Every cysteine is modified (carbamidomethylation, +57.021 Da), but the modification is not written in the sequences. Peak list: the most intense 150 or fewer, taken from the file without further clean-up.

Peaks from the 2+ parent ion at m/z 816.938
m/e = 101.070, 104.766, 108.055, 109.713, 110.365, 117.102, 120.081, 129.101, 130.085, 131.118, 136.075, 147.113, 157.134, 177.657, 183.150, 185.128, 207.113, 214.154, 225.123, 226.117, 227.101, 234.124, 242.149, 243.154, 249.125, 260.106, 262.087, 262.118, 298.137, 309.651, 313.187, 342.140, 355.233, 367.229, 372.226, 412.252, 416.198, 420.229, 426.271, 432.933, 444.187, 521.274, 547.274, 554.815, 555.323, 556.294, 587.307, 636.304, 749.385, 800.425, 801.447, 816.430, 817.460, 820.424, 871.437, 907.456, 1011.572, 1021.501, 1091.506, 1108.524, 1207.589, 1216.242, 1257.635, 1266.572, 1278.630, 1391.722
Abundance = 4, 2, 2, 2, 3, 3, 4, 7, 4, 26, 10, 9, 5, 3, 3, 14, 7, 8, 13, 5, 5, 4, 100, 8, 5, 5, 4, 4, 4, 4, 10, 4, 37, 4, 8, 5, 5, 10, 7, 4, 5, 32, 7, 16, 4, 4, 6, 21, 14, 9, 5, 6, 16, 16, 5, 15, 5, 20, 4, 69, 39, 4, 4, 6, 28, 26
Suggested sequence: LQLAVSNSALDTCIK
Certainty: very strong, 99%
Elemental formula: C69H121N19O24S
Matched intensity: 70%
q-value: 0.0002
Neutral mass: 1631.861 Da
Labelled peaks: {"147.113": "y1+", "420.229": "y3+", "521.274": "y4+", "636.304": "y5+", "749.385": "y6+", "820.424": "y7+", "907.456": "y8+", "1021.501": "y9+", "1108.524": "y10+", "1207.589": "y11+", "1278.630": "y12+", "1391.722": "y13+", "242.149": "b2+", "355.233": "b3+", "426.271": "b4+", "129.101": "y1-H2O+", "130.085": "y1-NH3+", "1091.506": "y10-NH3+", "225.123": "b2-NH3+", "214.154": "a2+", "157.134": "internal LA-CO", "185.128": "internal LA", "262.087": "internal TC", "313.187": "internal QLA", "412.252": "internal QLAV", "101.070": "immonium Q", "243.154": "b2+ M+1"}

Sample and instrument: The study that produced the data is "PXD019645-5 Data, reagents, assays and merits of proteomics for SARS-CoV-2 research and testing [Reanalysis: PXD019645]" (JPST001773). The protease used was trypsin. Note that the instrument was Orbitrap Fusion Lumos.